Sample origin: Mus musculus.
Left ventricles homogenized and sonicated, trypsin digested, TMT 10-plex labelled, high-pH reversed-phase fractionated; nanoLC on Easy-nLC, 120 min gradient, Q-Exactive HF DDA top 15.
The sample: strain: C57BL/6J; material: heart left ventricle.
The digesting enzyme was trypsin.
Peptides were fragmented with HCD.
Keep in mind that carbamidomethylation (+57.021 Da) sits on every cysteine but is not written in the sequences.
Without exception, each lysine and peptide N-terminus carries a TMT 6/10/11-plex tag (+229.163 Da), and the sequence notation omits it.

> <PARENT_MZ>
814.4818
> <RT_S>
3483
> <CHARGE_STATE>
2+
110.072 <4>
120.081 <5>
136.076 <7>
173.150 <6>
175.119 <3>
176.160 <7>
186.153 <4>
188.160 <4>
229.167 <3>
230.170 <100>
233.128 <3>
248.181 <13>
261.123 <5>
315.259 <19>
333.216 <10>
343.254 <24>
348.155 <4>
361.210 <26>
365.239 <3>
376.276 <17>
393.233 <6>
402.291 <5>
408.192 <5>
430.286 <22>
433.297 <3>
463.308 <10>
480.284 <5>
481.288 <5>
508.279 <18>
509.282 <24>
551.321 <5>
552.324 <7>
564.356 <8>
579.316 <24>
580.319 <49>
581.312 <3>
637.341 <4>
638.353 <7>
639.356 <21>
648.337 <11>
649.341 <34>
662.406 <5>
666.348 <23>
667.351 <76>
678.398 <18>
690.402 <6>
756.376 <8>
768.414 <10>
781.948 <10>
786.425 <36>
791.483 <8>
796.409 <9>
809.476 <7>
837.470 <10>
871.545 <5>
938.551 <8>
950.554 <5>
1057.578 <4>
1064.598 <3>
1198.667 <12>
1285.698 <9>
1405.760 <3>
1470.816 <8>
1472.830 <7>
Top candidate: ISPYFINTSK - firm
Elemental formula: C71[13C]8H124N14[15N]2O20
Cleavages seen: 8 of 9
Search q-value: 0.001
Protein: 60 kDa heat shock protein, mitochondrial (Hspd1, P63038)
Location: 224-233
Organism: Mus musculus
Peptide ends: one end was not made by the enzyme
Order taken from the database: P3-Y4
Peak labels: 376.276 y1, 463.308 y2, 564.356 y3, 678.398 y4, 791.483 y5, 938.551 y6, 1198.667 y8, 1285.698 y9, 343.254 b1, 430.286 b2, 690.402 b4, 837.470 b5, 950.554 b6, 1064.598 b7, 315.259 a1, 402.291 a2, 662.406 a4, 809.476 a5, 348.155 internal SPY, 408.192 internal PYF, 120.081 imm. F, 136.076 imm. Y, 230.170 intact tag